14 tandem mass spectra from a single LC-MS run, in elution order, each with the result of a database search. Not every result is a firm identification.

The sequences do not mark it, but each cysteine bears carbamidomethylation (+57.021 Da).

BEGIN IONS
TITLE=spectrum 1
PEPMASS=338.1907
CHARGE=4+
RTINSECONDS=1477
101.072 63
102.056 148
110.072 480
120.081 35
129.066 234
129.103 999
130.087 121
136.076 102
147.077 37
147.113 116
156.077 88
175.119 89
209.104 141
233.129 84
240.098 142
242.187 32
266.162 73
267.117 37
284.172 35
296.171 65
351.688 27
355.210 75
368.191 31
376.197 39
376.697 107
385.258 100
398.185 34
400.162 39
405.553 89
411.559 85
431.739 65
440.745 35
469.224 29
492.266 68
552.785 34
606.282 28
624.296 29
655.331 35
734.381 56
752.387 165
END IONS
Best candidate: VEQLKPYHAHK, 0.99
Chemical formula: C62H96N18O16; Monoisotopic mass: 1348.7252 Da; Bond coverage: 7 of 10; Precursor neutral mass: 1348.734 Da
Peak labels: immonium Q at 101.07; immonium E at 102.06; immonium H at 110.07; y1-H2O at 129.10; y1-NH3 at 130.09; immonium Y at 136.08; y1 at 147.11; y2-H2O at 266.16; y2 at 284.17; y3 at 355.21; y6++ at 376.70; internal PYH at 398.19; y7++ at 440.75; internal PYHA at 469.22; y4 at 492.27; internal PYHAH at 606.28; y5 at 655.33; y6 at 752.39

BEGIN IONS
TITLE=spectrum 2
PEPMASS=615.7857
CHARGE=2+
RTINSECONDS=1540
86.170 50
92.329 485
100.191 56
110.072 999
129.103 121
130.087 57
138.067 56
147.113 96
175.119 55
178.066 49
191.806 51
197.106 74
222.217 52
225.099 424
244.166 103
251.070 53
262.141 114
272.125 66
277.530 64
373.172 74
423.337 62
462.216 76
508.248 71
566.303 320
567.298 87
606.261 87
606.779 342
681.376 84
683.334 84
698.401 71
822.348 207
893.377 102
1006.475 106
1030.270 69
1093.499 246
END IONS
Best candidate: HSLASDSAAEDK, 0.99
Chemical formula: C49H79N15O22; Monoisotopic mass: 1229.5524 Da; Bond coverage: 7 of 11; Precursor neutral mass: 1229.557 Da
Peak labels: immonium H at 110.07; y1-H2O at 129.10; y1-NH3 at 130.09; y1 at 147.11; a2 at 197.11; b2 at 225.10; y2 at 262.14; internal AAE at 272.13; y3-H2O at 373.17; y4 at 462.22; precursor-H2O++ at 606.78; y8 at 822.35; y9 at 893.38; y10 at 1006.48; y11 at 1093.50

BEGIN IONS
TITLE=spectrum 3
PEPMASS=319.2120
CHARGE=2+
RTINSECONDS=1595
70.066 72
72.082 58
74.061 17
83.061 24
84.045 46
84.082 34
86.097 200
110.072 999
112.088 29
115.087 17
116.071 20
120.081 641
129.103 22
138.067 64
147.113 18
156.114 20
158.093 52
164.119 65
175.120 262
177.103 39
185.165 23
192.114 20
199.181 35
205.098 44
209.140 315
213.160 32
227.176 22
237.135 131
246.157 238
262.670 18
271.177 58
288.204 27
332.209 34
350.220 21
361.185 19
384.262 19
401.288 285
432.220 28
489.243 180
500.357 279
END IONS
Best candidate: no reliable match
Precursor neutral mass: 636.409 Da

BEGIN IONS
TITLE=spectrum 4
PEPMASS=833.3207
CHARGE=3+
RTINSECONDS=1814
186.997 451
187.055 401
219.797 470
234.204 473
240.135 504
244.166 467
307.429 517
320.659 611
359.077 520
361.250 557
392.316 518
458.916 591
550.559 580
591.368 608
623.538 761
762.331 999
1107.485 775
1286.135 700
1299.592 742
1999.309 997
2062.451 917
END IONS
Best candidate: unidentified
Precursor neutral mass: 2496.940 Da

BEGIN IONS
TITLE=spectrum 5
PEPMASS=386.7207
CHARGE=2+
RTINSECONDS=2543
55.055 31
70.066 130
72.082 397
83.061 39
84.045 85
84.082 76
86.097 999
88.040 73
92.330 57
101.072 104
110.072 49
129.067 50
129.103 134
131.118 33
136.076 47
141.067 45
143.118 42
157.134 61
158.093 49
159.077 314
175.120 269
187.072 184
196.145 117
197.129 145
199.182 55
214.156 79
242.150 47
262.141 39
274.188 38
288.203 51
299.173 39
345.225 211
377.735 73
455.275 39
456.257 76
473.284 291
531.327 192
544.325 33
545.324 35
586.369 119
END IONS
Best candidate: DALQAVR, 0.99
Chemical formula: C32H57N11O11; Monoisotopic mass: 771.4239 Da; Bond coverage: 5 of 6; Precursor neutral mass: 771.427 Da
Peak labels: immonium V at 72.08; immonium Q-NH3 at 84.05; immonium L/I at 86.10; a1 at 88.04; immonium Q at 101.07; y1-NH3 at 158.09; a2 at 159.08; y1 at 175.12; b2 at 187.07; internal LQ-CO at 214.16; internal LQ at 242.15; y2 at 274.19; internal QAV at 299.17; y3 at 345.23; y4-H2O at 455.28; y4-NH3 at 456.26; y4 at 473.28; y5 at 586.37

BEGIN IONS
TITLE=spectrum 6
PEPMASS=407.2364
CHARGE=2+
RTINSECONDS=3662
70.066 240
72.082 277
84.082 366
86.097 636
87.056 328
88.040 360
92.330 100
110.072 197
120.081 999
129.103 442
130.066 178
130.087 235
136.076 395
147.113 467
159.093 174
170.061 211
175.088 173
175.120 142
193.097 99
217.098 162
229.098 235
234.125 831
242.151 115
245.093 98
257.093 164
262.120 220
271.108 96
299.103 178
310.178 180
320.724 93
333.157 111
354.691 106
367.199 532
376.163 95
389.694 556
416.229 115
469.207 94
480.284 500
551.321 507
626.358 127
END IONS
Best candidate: not identified
Precursor neutral mass: 812.458 Da

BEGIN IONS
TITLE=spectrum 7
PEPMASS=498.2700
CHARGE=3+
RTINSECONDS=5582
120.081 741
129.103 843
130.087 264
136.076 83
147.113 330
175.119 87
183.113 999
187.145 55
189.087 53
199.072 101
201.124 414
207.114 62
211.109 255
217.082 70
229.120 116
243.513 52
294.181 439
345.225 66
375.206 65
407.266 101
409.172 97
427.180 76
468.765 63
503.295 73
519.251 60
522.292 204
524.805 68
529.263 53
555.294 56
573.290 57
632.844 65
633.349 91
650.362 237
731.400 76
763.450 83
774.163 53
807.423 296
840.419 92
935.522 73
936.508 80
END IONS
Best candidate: EVDTLKDGIDIFK, 0.99
Chemical formula: C67H109N15O23; Monoisotopic mass: 1491.7821 Da; Bond coverage: 8 of 12; Precursor neutral mass: 1491.788 Da
Peak labels: immonium F at 120.08; y1-H2O at 129.10; y1-NH3 at 130.09; y1 at 147.11; internal DT-CO at 189.09; internal DT-H2O at 199.07; a2 at 201.12; b2-H2O at 211.11; internal DT at 217.08; b2 at 229.12; y2 at 294.18; y3 at 407.27; b4-H2O at 427.18; y4 at 522.29; y9++ at 524.81; y11++ at 632.84; y11++ M+1 at 633.35; y7 at 807.42; y8 at 935.52

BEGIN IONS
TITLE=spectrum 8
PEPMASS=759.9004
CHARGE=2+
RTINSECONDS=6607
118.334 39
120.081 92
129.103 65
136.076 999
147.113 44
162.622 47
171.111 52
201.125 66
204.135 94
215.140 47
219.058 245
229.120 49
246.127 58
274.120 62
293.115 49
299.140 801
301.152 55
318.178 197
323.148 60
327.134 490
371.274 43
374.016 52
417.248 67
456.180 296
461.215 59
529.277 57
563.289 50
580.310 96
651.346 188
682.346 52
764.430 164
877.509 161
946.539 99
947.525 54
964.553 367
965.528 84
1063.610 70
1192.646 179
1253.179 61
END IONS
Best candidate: YYEVSLLAYVNGK, 0.99
Chemical formula: C72H107N15O21; Monoisotopic mass: 1517.7766 Da; Bond coverage: 11 of 12; Precursor neutral mass: 1517.786 Da
Peak labels: y1-H2O at 129.10; immonium Y at 136.08; y1 at 147.11; internal SL at 201.13; y2 at 204.14; internal EV at 229.12; internal YE at 293.12; a2 at 299.14; y3-NH3 at 301.15; y3 at 318.18; b2 at 327.13; y4 at 417.25; b3 at 456.18; y5-NH3 at 563.29; y5 at 580.31; y6 at 651.35; y7 at 764.43; y8 at 877.51; y9-H2O at 946.54; y9-NH3 at 947.53; y9 at 964.55; y10 at 1063.61; y11 at 1192.65

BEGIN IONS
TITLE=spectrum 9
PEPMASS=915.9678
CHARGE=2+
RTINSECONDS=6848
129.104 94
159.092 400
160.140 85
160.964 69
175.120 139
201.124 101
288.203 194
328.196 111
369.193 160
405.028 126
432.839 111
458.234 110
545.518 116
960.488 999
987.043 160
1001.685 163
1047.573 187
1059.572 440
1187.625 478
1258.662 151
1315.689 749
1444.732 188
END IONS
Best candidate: VTWEGAQVCELAQALR, 0.99
Chemical formula: C79H127N23O25S; Monoisotopic mass: 1829.9094 Da; Bond coverage: 9 of 15; Precursor neutral mass: 1829.921 Da
Peak labels: immonium W at 159.09; y1 at 175.12; b2 at 201.12; y2 at 288.20; b3-H2O at 369.19; y8 at 960.49; y9 at 1059.57; y10 at 1187.63; y11 at 1258.66; y12 at 1315.69; y13 at 1444.73

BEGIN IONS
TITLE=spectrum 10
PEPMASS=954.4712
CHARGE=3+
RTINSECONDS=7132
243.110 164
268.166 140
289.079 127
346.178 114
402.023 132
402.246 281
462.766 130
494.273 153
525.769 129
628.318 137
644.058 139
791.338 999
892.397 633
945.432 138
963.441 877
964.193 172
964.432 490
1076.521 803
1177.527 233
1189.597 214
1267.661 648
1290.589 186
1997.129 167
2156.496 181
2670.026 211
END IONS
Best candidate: AIHTAPVASMAFDATSTLLATGGCDGAVR, 0.90
Chemical formula: C121H197N35O41S2; Monoisotopic mass: 2860.3848 Da; Bond coverage: 8 of 28; Precursor neutral mass: 2860.392 Da
Peak labels: internal APV at 268.17; y4 at 402.25; b5 at 494.27; b11++ at 525.77; y8 at 791.34; y9 at 892.40; y10-H2O at 945.43; y10 at 963.44; y11 at 1076.52; y12 at 1189.60

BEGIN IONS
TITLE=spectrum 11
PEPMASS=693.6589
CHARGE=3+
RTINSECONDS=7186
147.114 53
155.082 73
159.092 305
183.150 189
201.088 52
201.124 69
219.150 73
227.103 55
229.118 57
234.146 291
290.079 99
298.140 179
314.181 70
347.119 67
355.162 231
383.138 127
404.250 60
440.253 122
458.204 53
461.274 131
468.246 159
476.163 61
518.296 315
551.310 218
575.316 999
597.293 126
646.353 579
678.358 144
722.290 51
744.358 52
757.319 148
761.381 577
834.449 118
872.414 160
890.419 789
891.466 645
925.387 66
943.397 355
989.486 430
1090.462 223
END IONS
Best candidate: unassigned
Precursor neutral mass: 2077.955 Da

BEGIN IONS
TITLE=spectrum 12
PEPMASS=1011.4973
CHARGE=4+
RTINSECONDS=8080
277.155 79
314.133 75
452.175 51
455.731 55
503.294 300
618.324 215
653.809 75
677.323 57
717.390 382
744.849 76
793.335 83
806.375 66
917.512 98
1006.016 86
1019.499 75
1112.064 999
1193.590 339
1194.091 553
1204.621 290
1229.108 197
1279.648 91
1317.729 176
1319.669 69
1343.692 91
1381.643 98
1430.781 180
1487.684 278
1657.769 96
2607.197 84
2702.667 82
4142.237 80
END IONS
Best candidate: LYPSESYLQNYEVAYPDCSPVHLISEASLVDLNTR, 0.90
Chemical formula: C180H272N44O60S; Monoisotopic mass: 4041.9306 Da; Bond coverage: 13 of 34; Precursor neutral mass: 4041.960 Da
Peak labels: b2 at 277.16; internal PSE at 314.13; y4 at 503.29; y5 at 618.32; b6 at 677.32; y6 at 717.39; y8 at 917.51; y18++ at 1006.02; y20++ at 1112.06; y21++ at 1193.59; y21++ M+1 at 1194.09; y11 at 1204.62; y22++ at 1229.11; y13 at 1430.78; b12 at 1487.68; b14 at 1657.77

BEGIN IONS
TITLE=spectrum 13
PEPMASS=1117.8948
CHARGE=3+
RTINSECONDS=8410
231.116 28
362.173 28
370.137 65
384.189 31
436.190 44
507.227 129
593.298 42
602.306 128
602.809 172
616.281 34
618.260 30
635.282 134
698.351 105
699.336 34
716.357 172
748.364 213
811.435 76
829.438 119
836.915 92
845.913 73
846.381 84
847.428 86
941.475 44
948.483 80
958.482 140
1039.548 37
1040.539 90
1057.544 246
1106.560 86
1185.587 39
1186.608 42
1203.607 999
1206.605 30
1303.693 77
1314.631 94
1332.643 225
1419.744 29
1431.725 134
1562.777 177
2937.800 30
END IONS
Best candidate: none found
Precursor neutral mass: 3350.663 Da

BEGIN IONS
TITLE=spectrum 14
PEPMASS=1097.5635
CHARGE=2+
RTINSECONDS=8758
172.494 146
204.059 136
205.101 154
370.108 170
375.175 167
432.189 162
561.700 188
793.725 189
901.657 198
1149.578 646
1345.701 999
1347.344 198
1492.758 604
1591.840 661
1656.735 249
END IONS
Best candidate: TMEQIVFPVPNICEFLTR, 0.60
Precursor neutral mass: 2193.112 Da
Peak labels: a2 at 205.10; y9 at 1149.58; y11 at 1345.70; y12 at 1492.76; y13 at 1591.84

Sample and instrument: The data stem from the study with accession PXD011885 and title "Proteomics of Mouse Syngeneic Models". This sample is of Mus musculus origin. Lysis in 100 mM sodium carbonate; 20,000 g pellet as membrane fraction solubilised in RIPA; FASP digestion with trypsin/LysC; nano-LC C18 EASY-Spray column on Q Exactive, label-free (LFQ). The protease here was trypsin. Peptides were fragmented with HCD and the spectra were recorded on Q Exactive.